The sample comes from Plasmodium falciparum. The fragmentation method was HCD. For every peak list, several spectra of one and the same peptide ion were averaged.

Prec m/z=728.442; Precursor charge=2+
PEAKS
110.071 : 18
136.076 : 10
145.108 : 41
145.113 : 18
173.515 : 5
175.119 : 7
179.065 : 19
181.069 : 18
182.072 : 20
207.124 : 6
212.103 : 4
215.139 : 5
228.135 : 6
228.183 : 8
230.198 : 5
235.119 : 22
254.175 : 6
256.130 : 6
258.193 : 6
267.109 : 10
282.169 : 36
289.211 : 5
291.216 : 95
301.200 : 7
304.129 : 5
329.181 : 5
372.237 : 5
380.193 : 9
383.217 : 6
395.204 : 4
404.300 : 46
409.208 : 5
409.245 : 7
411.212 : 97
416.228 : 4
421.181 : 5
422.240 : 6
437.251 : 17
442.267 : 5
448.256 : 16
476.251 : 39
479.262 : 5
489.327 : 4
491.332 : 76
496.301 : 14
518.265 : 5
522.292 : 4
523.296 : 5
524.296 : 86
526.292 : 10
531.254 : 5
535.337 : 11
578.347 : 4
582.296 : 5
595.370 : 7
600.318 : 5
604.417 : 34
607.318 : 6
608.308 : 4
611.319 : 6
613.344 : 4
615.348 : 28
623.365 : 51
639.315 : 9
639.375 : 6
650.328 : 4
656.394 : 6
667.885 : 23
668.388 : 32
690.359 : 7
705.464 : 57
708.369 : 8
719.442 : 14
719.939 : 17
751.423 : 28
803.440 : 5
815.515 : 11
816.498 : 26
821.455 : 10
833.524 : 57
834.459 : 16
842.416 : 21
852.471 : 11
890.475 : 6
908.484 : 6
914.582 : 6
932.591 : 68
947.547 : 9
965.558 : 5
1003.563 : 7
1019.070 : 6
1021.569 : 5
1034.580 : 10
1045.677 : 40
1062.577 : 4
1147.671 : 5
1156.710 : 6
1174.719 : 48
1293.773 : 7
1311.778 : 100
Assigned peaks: 411.212 -> b2, 291.216 -> y1, 524.296 -> b3, 491.332 -> y3, 932.591 -> y7, 833.524 -> y6, 705.464 -> y5, 623.365 -> b4, 1174.719 -> y9, 404.300 -> y2, 145.108 -> intact tag, 1045.677 -> y8, 282.169 -> b1, 604.417 -> y4, 751.423 -> b5, 816.498 -> y6-NH3, 110.071 -> imm. H, 719.939 -> precursor-H2O++ isotope, 834.459 -> b6-H2O, 719.442 -> precursor-H2O++, 496.301 -> a3, 852.471 -> b6, 815.515 -> y6-H2O, 1034.580 -> b8-H2O, 947.547 -> b7-H2O, 595.370 -> a4, 254.175 -> a1, 383.217 -> a2, 1156.710 -> y9-H2O, 228.135 -> int. VQ, 914.582 -> y7-H2O, 329.181 -> int. VQT, 965.558 -> b7, 1147.671 -> b9-H2O, 442.267 -> int. IVQT, 215.139 -> int. TL
Proposed sequence: (+144.10)-HEIVQTLSLK(+144.10) (99%)
Modified residues: an iTRAQ 4-plex tag on the N-terminus and an iTRAQ 4-plex tag on K10
Formula: C60[13C]6H114N16[15N]2O18
Matched intensity: 61%
Bond coverage: 9 of 9